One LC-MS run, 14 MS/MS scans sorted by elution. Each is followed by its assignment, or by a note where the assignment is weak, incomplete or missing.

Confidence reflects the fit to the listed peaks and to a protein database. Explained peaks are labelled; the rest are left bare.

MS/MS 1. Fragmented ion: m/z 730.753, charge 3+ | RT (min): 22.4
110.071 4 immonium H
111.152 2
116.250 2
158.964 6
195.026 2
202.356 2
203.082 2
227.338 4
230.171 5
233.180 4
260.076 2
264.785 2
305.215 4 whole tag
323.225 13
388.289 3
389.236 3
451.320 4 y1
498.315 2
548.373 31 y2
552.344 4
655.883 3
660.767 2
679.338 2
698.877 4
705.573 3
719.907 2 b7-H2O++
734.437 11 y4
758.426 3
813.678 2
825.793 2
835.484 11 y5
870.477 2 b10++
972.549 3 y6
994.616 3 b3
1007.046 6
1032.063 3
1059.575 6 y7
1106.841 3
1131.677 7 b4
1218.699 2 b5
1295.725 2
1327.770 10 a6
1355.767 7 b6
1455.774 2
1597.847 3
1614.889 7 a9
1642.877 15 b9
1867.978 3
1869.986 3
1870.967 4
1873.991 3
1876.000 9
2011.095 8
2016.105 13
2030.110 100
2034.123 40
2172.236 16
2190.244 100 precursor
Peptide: (tmtpro)-QK(tmtpro)EHSHTGEPK(tmtpro)
ID confidence: very strong
Intensity explained: 44% | Species: Rattus norvegicus

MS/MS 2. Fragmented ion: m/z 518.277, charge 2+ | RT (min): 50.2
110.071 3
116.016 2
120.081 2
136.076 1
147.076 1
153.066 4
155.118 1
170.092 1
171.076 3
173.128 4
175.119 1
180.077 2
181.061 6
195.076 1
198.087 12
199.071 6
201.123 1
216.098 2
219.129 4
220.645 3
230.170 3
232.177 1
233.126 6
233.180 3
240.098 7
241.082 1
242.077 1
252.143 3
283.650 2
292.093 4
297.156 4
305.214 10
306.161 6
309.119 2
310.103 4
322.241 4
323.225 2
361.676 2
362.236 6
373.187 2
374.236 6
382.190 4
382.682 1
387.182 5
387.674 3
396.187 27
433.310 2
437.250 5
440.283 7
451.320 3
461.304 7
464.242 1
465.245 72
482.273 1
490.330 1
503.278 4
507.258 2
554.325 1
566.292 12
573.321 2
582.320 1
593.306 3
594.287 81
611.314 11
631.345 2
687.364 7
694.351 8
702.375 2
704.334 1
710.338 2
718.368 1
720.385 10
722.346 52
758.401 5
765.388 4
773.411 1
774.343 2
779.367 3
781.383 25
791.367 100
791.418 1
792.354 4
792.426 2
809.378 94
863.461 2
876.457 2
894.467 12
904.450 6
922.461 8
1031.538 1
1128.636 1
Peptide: no confident match

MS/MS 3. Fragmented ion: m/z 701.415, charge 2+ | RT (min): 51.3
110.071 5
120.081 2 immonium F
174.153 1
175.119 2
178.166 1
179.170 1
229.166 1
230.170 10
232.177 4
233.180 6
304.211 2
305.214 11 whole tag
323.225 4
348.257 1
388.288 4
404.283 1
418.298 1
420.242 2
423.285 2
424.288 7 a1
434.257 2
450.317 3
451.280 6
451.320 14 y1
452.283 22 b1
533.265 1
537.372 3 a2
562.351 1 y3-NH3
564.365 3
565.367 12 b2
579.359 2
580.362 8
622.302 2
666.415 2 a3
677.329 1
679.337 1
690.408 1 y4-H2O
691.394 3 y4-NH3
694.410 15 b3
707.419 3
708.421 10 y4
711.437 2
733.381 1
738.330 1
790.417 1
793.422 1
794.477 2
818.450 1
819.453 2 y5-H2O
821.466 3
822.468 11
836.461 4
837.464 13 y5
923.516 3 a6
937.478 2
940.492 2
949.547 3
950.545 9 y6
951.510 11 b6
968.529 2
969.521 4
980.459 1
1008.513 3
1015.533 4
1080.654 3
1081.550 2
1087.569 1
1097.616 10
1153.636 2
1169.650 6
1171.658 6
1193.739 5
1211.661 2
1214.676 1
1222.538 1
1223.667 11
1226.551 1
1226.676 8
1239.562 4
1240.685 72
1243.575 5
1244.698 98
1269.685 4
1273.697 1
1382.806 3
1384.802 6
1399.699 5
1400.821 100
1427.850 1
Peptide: (tmtpro)-FLEEAGK(tmtpro)
ID confidence: moderate

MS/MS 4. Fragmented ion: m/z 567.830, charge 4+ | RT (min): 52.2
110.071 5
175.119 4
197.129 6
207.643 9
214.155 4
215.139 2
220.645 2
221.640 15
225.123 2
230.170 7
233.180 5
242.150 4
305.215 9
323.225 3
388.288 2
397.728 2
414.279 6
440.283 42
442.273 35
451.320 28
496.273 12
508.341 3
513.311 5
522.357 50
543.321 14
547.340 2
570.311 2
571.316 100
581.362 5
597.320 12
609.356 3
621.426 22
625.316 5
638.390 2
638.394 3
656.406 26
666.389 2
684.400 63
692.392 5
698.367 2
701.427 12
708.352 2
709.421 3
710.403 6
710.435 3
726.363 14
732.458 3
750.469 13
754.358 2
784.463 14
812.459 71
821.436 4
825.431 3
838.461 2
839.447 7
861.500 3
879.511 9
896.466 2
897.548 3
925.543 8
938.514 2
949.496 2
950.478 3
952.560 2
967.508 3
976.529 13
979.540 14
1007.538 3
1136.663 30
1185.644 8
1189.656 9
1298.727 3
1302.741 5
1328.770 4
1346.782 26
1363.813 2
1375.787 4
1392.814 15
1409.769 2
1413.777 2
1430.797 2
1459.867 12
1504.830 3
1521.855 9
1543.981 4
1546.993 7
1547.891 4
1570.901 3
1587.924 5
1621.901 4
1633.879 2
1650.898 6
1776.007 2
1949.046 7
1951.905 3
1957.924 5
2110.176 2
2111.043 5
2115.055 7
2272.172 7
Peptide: no confident match

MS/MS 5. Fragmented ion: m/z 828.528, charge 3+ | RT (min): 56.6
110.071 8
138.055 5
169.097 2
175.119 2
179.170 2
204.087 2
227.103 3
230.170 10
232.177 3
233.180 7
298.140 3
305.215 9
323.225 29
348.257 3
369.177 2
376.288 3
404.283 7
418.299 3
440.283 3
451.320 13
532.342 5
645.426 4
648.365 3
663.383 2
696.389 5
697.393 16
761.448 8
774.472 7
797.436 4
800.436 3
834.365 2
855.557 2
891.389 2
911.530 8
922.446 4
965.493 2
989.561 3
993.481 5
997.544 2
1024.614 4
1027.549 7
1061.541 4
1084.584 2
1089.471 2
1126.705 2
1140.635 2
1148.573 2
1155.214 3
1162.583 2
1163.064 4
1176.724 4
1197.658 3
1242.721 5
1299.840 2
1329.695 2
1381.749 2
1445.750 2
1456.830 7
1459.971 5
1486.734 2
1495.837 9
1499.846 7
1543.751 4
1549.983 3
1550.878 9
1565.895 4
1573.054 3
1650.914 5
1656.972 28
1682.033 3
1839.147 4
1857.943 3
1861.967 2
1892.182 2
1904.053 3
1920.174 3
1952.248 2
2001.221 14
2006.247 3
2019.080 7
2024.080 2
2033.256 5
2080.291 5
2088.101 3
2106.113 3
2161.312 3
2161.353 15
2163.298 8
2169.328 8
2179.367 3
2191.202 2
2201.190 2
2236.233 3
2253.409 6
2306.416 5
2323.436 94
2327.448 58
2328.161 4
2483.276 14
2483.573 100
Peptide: unknown

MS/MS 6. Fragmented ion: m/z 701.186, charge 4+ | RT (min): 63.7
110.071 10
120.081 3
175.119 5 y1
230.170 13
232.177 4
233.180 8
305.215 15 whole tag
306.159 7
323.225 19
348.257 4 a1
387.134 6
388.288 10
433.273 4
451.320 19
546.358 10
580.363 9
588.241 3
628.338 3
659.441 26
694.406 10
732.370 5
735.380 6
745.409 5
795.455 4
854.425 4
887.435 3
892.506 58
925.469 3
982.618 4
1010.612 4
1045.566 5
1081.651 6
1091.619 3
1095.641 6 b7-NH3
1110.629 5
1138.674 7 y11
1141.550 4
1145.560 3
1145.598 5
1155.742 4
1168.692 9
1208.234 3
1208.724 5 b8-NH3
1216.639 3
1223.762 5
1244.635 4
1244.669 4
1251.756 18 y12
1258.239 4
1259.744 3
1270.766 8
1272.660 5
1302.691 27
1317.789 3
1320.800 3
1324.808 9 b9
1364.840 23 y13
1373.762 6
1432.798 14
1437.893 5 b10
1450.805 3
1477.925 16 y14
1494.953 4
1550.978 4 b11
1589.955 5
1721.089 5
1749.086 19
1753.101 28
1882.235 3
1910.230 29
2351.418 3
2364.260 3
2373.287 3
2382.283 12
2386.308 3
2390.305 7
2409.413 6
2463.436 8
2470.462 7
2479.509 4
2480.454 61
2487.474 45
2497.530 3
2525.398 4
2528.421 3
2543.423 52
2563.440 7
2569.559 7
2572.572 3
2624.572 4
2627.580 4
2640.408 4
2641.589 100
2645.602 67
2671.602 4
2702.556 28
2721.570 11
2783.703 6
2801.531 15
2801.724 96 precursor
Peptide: (tmtpro)-APPC(cam)RLLLVLLLLPALAASSRPR
ID confidence: weak

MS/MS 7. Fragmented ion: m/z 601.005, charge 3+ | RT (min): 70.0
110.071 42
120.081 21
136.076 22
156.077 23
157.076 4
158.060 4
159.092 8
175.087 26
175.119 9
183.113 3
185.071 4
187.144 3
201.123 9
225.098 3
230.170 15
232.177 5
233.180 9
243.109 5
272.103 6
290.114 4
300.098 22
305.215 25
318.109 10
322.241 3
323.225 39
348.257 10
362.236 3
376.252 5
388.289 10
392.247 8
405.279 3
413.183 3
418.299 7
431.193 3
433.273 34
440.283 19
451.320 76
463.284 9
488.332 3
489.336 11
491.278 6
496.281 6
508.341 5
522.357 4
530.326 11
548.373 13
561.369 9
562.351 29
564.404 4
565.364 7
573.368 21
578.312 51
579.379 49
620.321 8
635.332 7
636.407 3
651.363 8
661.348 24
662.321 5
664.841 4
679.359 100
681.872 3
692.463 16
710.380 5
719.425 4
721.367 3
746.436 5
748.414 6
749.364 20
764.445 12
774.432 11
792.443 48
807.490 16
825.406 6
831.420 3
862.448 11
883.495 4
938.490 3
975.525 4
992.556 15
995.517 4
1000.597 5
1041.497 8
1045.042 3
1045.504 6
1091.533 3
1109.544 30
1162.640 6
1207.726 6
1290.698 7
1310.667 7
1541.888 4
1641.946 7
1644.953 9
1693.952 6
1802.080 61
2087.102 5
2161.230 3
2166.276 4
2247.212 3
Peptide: no confident match

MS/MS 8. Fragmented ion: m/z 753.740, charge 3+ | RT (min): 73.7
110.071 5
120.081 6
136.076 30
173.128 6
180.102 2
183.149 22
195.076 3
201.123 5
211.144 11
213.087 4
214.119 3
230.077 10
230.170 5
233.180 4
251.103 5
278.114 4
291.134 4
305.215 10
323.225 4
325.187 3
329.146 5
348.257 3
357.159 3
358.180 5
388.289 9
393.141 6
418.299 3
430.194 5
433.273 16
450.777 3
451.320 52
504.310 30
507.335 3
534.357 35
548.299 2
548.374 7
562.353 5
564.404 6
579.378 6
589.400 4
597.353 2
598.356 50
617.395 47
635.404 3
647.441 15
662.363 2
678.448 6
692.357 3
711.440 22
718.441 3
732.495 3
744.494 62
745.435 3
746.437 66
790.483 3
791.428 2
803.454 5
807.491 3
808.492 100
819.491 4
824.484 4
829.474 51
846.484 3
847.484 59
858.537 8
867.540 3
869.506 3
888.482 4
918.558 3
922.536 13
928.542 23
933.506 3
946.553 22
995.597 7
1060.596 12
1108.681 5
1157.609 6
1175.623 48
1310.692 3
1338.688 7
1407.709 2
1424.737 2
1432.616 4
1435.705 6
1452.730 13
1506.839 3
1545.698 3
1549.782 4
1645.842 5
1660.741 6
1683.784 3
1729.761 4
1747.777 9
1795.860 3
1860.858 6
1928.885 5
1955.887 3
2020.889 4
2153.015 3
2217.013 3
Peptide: no confident match

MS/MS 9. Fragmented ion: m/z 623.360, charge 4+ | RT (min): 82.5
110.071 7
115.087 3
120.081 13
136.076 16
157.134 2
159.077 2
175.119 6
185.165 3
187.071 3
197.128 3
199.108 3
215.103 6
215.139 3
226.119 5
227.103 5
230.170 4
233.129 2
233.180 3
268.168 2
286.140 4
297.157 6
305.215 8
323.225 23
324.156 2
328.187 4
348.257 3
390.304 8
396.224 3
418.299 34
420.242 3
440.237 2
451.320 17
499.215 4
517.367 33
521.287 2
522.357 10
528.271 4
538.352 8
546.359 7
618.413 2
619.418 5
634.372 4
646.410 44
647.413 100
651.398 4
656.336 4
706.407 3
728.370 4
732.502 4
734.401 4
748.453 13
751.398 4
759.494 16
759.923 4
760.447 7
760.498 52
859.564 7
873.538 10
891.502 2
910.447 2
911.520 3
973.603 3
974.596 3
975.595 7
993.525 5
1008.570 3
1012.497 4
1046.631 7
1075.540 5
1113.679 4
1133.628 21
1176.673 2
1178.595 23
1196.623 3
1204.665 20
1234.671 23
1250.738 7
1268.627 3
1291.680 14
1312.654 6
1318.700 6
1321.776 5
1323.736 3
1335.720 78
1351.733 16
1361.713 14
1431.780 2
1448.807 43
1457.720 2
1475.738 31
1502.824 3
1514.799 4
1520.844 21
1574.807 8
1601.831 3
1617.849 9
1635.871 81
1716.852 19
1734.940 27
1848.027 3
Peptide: no peptide assigned

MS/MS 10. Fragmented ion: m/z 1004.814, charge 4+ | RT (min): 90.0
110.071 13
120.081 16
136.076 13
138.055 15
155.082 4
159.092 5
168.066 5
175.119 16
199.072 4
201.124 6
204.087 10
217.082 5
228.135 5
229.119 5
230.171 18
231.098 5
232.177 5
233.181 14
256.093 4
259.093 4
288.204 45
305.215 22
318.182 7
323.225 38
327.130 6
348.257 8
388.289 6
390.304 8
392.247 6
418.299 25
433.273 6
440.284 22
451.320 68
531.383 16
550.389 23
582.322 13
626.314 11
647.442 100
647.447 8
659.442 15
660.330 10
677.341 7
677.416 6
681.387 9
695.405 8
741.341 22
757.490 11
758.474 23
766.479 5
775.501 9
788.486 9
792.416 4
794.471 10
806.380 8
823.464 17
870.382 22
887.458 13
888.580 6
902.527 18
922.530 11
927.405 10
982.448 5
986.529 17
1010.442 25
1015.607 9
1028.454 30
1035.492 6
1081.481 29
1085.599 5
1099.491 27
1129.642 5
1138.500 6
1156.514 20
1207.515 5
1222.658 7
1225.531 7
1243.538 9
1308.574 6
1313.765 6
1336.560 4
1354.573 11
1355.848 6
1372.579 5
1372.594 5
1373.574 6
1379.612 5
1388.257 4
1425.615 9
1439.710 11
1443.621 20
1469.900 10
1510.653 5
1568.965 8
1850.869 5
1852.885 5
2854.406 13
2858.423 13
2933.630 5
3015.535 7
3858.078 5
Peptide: unassigned

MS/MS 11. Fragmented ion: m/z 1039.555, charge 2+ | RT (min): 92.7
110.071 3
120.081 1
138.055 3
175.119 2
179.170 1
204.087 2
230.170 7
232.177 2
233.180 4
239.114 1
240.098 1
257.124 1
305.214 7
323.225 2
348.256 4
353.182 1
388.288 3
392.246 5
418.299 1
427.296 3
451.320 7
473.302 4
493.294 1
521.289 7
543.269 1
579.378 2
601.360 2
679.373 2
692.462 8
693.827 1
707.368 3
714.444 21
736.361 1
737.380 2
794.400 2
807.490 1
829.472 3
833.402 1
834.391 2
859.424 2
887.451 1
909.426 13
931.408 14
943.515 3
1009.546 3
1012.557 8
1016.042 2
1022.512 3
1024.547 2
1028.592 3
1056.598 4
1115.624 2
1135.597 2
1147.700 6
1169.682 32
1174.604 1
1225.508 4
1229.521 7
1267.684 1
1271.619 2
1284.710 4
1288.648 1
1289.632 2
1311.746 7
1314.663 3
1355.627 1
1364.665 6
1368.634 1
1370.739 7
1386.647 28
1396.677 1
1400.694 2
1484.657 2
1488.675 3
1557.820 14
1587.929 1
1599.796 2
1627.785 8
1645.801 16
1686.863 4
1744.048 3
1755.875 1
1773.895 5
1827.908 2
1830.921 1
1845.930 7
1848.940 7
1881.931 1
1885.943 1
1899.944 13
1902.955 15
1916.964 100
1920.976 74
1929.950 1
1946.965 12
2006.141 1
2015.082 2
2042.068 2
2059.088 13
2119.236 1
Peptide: no confident match

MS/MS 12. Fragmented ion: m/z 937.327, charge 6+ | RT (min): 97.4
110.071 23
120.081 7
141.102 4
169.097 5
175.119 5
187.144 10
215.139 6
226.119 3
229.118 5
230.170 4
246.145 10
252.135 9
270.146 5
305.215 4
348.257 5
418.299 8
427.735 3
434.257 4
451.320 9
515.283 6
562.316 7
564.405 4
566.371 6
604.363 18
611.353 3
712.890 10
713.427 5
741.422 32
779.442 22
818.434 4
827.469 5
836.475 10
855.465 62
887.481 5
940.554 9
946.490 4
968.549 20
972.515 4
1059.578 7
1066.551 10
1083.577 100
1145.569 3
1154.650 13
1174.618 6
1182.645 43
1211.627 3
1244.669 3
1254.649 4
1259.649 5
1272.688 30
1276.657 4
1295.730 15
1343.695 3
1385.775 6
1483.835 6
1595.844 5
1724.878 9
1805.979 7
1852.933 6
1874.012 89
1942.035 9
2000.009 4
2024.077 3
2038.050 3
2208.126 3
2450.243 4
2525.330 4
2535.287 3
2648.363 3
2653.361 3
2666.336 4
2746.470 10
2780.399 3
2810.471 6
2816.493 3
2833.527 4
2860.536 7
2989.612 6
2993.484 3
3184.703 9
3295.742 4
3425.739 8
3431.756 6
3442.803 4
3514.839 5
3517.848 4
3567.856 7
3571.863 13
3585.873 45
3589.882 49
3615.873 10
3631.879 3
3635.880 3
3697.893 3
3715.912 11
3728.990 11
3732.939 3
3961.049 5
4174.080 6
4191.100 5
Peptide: unknown

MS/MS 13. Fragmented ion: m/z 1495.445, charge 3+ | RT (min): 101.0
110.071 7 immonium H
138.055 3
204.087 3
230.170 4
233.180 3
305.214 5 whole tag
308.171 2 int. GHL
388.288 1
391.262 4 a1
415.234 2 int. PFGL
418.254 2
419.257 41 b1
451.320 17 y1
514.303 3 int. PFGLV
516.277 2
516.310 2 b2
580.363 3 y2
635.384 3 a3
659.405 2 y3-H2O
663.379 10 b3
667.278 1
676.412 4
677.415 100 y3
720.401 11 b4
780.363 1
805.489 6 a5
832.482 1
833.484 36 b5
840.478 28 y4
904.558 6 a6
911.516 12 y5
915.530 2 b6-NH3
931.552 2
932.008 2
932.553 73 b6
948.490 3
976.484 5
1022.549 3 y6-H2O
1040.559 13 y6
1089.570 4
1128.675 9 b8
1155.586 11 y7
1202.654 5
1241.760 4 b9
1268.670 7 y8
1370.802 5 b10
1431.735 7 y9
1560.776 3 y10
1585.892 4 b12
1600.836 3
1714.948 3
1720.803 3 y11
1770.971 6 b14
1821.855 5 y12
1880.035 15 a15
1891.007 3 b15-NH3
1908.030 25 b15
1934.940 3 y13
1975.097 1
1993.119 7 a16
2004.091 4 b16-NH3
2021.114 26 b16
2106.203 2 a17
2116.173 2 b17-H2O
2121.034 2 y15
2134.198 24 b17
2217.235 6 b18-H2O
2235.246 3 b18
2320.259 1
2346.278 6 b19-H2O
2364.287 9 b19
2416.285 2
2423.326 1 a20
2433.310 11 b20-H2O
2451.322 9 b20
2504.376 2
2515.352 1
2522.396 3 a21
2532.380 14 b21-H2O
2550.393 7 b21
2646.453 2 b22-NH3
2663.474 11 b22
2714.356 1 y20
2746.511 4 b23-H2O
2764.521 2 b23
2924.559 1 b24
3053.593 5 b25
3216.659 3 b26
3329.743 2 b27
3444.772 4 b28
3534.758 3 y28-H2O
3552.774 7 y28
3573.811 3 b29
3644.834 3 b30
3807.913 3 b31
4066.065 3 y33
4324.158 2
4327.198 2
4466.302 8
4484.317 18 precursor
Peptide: (tmtpro)-NPFGLVPVLENTQGHLITESVITC(cam)EYLDEAYPEK(tmtpro)
ID confidence: very strong
Intensity explained: 91% | Species: Rattus norvegicus

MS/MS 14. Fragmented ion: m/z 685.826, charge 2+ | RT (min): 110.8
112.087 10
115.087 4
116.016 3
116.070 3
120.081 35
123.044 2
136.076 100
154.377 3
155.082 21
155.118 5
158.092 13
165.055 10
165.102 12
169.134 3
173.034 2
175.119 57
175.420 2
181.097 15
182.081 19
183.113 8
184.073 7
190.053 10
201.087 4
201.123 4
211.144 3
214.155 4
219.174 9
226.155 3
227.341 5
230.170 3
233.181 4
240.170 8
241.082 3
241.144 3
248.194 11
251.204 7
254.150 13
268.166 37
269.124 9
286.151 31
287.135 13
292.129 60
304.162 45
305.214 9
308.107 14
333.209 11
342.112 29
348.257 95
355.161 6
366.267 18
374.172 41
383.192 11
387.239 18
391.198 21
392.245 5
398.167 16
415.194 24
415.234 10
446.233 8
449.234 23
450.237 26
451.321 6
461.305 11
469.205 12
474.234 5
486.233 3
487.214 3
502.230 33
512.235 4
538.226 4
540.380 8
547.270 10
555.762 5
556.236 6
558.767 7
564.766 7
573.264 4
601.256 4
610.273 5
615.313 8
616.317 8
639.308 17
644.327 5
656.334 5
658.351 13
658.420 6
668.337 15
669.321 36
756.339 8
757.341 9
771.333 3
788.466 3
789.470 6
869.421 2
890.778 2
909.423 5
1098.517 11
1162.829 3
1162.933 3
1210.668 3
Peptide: unidentified

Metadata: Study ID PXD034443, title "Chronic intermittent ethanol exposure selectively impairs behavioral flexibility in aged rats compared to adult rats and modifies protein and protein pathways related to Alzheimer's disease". The sample is from Rattus norvegicus. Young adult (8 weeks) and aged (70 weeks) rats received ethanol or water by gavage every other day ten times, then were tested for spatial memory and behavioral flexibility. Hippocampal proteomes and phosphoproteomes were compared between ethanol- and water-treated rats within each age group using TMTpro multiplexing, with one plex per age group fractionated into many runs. Proteolysis was carried out with trypsin. Instrument of acquisition: Q Exactive HF.